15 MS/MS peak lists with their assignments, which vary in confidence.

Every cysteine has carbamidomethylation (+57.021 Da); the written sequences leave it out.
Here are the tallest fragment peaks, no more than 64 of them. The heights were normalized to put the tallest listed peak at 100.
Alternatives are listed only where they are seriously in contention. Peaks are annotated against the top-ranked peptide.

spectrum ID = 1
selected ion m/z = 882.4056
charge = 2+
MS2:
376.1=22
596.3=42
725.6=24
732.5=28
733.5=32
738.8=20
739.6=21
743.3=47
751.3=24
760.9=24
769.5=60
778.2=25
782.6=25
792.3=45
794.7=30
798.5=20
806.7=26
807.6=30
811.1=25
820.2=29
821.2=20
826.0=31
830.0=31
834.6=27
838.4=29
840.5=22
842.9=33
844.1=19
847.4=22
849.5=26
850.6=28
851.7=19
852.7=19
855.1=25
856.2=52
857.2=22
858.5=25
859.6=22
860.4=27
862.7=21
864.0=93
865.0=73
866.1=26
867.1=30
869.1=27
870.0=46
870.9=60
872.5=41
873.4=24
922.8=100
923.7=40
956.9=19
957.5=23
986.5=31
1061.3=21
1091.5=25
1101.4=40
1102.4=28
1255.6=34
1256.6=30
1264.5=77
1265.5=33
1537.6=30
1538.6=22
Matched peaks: -
Possible sequences: none found

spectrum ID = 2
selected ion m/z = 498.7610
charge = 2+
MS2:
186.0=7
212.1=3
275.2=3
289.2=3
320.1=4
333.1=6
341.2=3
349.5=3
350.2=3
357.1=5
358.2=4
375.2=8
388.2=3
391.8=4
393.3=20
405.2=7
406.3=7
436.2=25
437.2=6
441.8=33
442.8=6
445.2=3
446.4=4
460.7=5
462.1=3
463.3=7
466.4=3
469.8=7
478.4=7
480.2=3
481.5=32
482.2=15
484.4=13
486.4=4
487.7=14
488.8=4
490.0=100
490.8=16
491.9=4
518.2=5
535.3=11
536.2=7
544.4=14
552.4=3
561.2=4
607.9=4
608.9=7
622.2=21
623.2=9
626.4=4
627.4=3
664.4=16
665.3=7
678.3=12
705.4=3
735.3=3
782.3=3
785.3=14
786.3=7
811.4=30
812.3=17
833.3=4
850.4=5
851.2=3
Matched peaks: {"y(2)": 275.2, "y(3)": 388.2, "y(4)": 535.3, "y(5)": 664.4, "y(6)": 811.4, "b(2)": 186.0, "b(3)": 333.1, "b(4)": 462.1, "b(7)": 850.4, "y(4)-NH3": 518.2, "b(4)-NH3": 445.2, "b(6)-NH3": 705.4, "b(7)-NH3": 833.3, "precursor-H2O++": 490.0, "y(5) M+1": 665.3, "y(6) M+1": 812.3, "b(7) M+1": 851.2}
Possible sequences:
1) ANFEFLQK, 99%
Mass error: -0.2 ppm | Order not fixed by the main ion series: A1-N2

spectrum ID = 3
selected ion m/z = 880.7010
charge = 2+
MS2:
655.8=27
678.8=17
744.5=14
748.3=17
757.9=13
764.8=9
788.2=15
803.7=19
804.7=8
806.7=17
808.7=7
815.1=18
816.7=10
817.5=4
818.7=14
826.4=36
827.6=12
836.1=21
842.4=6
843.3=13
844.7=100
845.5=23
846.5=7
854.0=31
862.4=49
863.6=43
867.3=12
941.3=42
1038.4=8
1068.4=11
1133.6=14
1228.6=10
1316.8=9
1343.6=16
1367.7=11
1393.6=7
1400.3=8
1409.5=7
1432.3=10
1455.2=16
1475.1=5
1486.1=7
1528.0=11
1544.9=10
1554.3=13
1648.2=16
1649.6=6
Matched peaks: -
Possible sequences: no peptide assigned

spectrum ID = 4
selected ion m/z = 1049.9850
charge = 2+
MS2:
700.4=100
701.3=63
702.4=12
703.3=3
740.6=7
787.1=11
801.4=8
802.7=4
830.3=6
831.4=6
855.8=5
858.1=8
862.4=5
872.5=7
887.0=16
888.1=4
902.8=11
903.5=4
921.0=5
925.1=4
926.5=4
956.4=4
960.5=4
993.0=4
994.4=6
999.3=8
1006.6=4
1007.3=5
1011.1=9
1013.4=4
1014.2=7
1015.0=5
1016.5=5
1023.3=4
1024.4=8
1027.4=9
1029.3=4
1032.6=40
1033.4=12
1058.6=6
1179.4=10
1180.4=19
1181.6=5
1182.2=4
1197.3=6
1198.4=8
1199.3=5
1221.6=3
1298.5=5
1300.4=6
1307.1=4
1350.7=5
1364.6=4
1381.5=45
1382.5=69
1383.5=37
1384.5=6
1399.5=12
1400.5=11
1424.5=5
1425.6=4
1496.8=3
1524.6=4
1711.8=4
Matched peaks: {"y(6)": 700.4, "y(7)": 801.4, "b(10)": 1011.1, "b(12)": 1197.3, "b(13)": 1298.5, "b(14)": 1399.5, "b(15)": 1496.8, "b(12)-H2O": 1179.4, "b(14)-H2O": 1381.5, "b(14) M+1": 1400.5}
Possible sequences:
1) (ac)-VDSSSSMSTSSVTTPPSPFR, 80%

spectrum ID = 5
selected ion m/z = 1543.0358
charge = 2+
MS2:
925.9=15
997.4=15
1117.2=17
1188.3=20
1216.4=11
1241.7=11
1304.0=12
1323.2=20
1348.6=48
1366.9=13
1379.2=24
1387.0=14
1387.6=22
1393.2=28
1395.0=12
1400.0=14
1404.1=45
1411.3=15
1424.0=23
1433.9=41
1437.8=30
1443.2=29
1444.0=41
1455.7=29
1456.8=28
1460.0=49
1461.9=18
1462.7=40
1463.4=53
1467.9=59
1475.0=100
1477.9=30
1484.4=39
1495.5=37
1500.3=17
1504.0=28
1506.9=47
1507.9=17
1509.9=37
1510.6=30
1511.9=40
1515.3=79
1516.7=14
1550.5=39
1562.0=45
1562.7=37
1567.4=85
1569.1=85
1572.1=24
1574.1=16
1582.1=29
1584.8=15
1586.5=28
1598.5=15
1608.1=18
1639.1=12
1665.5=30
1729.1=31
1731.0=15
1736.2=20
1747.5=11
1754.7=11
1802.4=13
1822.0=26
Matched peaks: -
Possible sequences: unassigned

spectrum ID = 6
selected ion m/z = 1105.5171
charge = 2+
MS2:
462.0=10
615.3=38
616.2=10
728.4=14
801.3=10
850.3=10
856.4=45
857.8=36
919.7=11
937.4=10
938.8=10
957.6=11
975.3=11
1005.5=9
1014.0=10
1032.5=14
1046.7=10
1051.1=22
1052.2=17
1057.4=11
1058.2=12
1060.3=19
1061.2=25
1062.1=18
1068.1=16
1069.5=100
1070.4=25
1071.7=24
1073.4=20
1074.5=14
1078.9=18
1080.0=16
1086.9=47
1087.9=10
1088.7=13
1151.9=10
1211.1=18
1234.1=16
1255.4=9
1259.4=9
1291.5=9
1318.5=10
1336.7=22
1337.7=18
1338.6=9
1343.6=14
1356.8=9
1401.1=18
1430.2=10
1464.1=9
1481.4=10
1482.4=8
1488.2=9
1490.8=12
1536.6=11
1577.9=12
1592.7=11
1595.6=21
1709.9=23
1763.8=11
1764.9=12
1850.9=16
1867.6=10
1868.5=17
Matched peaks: {"y(6)": 615.3, "y(7)": 728.4, "y(8)": 856.4, "y(13)": 1343.6, "y(14)": 1490.8, "y(17)": 1763.8, "b(12)": 1255.4, "b(15)": 1595.6, "b(16)": 1709.9, "b(18)": 1867.6, "y(9)-H2O": 937.4, "b(18)-NH3": 1850.9, "y(6) M+1": 616.2, "y(17) M+1": 1764.9}
Possible sequences:
1) AMMISDAM(ox)ETGTVQINSAPAR, 98%
Mass error: +0.9 ppm | Order not fixed by the main ion series: A1-I4, S5-A7, E9-T12, S17-A18, P19-R21

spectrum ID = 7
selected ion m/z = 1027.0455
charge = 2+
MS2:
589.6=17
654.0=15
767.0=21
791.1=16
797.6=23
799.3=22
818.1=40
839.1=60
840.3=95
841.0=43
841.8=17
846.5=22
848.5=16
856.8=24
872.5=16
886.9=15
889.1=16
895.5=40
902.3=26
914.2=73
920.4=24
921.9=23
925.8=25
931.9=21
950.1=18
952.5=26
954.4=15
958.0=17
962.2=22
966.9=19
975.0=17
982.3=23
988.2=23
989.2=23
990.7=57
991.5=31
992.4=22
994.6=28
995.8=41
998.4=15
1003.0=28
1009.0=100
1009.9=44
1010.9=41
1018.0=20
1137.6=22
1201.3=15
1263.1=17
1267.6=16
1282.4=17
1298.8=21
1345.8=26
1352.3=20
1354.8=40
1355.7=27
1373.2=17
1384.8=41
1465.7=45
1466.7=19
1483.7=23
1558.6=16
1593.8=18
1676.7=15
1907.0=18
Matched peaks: {"y(8)": 895.5, "y(11)": 1267.6, "y(12)": 1354.8, "y(13)": 1483.7, "b(13)": 1465.7, "b(14)": 1593.8, "b(14)++": 797.6, "b(17)": 1907.0, "b(15)-H2O": 1676.7, "y(16)++ or b(8)": 914.2, "precursor-H2O++": 1018.0, "y(12) M+1": 1355.7, "b(13) M+1": 1466.7}
Possible sequences:
1) LITEIESQEDHAVQTVLK, 99%
Mass error: +1.2 ppm | Order not fixed by the main ion series: L1-I5, Q8-D10, H11-V13, T15-L17

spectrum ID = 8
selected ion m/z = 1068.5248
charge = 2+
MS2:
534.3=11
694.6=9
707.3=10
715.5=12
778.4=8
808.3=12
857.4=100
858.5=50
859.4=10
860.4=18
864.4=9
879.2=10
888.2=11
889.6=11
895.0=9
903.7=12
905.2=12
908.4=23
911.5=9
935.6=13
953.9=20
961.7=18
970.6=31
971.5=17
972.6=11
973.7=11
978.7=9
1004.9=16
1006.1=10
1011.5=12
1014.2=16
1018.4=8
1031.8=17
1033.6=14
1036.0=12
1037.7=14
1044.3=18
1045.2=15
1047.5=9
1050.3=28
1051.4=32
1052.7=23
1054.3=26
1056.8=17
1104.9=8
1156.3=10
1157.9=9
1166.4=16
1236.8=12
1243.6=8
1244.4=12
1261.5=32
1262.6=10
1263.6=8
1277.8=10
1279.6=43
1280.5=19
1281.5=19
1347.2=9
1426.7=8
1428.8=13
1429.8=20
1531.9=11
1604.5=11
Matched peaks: {"y(5)": 534.3, "y(8)": 857.4, "y(9)": 970.6, "y(14)": 1429.8, "y(14)++": 715.5, "y(17)++": 888.2, "b(6)": 707.3, "b(11)": 1166.4, "b(12)": 1279.6, "b(12)-H2O": 1261.5, "y(8) M+1": 858.5, "y(9) M+1": 971.5, "b(12)-H2O M+1": 1262.6, "b(12) M+1": 1280.5}
Possible sequences:
1) DM(ox)VEDTGTDSVIPLLNVSSK, 90%
Mass error: +2.2 ppm | Order not fixed by the main ion series: D1-V3, E4-T6, G7-V11, P13-L15, N16-K20

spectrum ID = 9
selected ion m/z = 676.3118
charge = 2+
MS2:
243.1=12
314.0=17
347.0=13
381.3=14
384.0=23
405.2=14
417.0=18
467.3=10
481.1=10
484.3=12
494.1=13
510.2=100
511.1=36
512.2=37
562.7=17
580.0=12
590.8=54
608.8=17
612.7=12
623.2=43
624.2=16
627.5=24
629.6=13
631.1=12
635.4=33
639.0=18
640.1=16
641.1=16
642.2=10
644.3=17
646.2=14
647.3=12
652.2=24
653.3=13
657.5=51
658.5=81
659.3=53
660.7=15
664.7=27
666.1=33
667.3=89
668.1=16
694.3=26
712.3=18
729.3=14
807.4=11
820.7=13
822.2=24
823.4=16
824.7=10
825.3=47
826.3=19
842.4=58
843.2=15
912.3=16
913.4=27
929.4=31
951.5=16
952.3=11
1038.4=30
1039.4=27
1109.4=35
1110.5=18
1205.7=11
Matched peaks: {"y(4)": 510.2, "y(5)": 623.2, "y(6)": 694.3, "y(7)": 822.2, "y(8)": 951.5, "y(9)": 1038.4, "y(10)": 1109.4, "y(11)++": 590.8, "b(3)": 243.1, "b(4)": 314.0, "b(8)": 729.3, "b(9)": 842.4, "b(10)": 929.4, "y(3)-H2O": 405.2, "b(5)-NH3": 384.0, "b(6)-H2O": 512.2, "b(9)-NH3": 825.3, "b(10)-NH3": 912.3, "precursor-H2O++": 667.3, "y(4) M+1": 511.1, "y(5) M+1": 624.2, "y(7) M+1": 823.4, "b(9)-NH3 M+1": 826.3, "b(9) M+1": 843.2, "y(10) M+1": 1110.5}
Possible sequences:
1) GNAASEQALSEM(ox)K, 99%
Mass error: +0.4 ppm | Order not fixed by the main ion series: G1-N2, E11-K13

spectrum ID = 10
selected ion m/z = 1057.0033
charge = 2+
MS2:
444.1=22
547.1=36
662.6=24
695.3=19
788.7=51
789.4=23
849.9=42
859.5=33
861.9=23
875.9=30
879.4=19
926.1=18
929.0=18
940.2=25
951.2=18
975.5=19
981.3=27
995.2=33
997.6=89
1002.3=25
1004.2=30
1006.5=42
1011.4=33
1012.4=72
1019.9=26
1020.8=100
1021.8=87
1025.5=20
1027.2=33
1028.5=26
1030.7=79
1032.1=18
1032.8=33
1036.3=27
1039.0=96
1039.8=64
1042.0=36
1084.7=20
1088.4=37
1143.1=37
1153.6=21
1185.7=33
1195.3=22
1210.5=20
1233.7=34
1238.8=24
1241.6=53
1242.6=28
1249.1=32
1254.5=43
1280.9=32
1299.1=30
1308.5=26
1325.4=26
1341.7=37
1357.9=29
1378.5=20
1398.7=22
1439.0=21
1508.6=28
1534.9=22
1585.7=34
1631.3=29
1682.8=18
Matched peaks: {"y(8)": 788.7, "y(9)": 859.5, "y(13)": 1241.6, "b(12)": 1254.5, "b(13)": 1325.4, "b(13)-NH3": 1308.5, "b(14)-H2O": 1378.5, "y(13) M+1": 1242.6}
Possible sequences:
1) NETSPEDVGGMHAASGILTAR, 60%

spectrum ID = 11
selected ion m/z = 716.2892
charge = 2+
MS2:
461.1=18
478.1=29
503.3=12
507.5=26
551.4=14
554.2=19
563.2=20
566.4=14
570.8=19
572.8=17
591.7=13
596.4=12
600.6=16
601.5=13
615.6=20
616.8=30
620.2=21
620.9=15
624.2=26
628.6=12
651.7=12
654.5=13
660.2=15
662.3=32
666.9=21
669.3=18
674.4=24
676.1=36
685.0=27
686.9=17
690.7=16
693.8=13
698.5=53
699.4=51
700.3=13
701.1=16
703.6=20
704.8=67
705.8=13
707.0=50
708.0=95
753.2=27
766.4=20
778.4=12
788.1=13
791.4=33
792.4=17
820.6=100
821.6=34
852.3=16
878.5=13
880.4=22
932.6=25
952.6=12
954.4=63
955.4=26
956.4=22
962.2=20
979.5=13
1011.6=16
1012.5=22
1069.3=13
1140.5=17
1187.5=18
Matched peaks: {"y(4)": 554.2, "y(5)": 669.3, "y(8)": 954.4, "y(9)": 1069.3, "b(5)": 478.1, "precursor-H2O++": 707.0, "y(8) M+1": 955.4}
Possible sequences:
1) AGFSDPGMDMM(ox)TR, 50%
2) AGFSDPGMDM(ox)MTR, 35%
Too few site-determining ions to place the modification firmly.

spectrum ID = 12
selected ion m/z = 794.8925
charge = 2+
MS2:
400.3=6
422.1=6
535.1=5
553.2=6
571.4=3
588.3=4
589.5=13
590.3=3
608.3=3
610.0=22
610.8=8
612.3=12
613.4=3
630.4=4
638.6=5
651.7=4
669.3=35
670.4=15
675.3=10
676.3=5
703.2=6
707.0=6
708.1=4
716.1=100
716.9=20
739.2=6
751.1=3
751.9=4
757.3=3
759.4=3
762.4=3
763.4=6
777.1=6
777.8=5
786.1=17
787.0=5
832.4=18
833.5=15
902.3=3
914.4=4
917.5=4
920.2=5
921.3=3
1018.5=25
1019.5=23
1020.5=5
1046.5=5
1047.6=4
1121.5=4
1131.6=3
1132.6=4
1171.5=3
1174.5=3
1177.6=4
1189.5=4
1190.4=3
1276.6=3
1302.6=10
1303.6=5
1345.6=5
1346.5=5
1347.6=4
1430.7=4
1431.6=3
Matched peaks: {"y(3)": 400.3, "y(5)": 612.3, "y(6)": 669.3, "y(7)": 832.4, "y(8)": 1018.5, "y(9)": 1131.6, "y(10)++": 610.0, "y(12)": 1430.7, "y(12)++": 716.1, "b(6)": 571.4, "b(7)": 757.3, "b(11)": 1189.5, "b(12)": 1345.6, "b(6)-H2O": 553.2, "b(8)-H2O": 902.3, "b(11)-H2O": 1171.5, "a(10)": 1046.5, "precursor-H2O++": 786.1, "y(5) M+1": 613.4, "y(6) M+1": 670.4, "b(11) M+1": 1190.4, "b(12) M+1": 1346.5, "y(12) M+1": 1431.6}
Possible sequences:
1) SAPDSIWYGPDRPK, 99%
Mass error: +1.4 ppm | Order not fixed by the main ion series: S1-A2, P3-D4, P10-D11, P13-K14

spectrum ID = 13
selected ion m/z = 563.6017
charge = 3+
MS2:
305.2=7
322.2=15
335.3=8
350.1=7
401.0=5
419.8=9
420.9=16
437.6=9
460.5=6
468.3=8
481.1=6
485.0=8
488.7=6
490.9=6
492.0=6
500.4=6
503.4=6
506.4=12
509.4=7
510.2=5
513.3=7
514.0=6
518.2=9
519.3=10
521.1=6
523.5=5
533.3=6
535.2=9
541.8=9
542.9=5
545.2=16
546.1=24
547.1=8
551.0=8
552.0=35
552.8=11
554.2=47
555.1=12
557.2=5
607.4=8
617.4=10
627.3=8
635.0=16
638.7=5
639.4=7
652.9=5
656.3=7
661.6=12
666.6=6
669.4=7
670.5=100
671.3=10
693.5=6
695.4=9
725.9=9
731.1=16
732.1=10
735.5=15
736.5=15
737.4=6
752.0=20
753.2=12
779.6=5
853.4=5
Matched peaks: {"y(2)": 322.2, "y(5)": 669.4, "y(5)++": 335.3, "y(7)++": 420.9, "y(9)++": 513.3, "y(11)++": 635.0, "y(12)++": 670.5, "y(13)++": 752.0, "b(2)": 350.1, "y(4)-H2O": 554.2, "y(4)-H2O M+1": 555.1}
Possible sequences:
1) WYAENGQGNPHIFR, 85%
Mass error: -1.3 ppm | Order not fixed by the main ion series: E4-N5, G6-Q7, G8-N9, P10-I12, F13-R14

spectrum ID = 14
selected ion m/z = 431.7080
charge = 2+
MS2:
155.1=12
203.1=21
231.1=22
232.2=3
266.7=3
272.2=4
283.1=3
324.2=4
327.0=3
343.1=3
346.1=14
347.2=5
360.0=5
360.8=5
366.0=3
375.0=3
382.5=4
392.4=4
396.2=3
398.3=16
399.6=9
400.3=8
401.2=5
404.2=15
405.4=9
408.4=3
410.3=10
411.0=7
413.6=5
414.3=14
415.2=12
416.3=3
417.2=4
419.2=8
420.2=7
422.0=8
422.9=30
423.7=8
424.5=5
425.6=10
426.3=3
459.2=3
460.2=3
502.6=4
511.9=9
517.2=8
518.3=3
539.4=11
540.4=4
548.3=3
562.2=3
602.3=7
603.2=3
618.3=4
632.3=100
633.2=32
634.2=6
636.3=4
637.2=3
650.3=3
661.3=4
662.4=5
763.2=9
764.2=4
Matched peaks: -
Possible sequences: unidentified

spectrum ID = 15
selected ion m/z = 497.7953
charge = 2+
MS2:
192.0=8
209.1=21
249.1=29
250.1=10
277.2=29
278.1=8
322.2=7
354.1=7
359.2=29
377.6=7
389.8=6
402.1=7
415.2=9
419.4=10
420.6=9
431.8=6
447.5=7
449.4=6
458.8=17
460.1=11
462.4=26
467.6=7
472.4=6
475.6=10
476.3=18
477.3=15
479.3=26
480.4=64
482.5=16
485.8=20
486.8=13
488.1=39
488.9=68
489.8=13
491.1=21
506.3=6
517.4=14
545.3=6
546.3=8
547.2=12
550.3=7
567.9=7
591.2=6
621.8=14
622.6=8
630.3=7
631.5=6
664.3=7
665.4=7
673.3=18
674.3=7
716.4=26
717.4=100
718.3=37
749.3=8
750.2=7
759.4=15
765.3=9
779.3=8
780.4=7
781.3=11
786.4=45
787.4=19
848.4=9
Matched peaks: {"y(3)": 359.2, "y(4)": 545.3, "y(5)": 673.3, "y(6)": 786.4, "y(7)++": 462.4, "b(2)": 209.1, "b(3)": 322.2, "b(6)": 749.3, "b(7)": 848.4, "precursor-H2O++": 488.9, "y(5) M+1": 674.3, "y(6) M+1": 787.4}
Possible sequences:
1) AHLQWLVK, 95%
Mass error: +0.1 ppm | Order not fixed by the main ion series: none

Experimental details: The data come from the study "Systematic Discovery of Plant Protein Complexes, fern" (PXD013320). Sample: Ceratopteris richardii. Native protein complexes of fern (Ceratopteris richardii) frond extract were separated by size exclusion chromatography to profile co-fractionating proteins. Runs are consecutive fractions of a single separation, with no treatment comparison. The digesting enzyme was trypsin. Instrument for these spectra: Orbitrap Fusion. Fragment masses are of low resolution, good to about 0.5 m/z.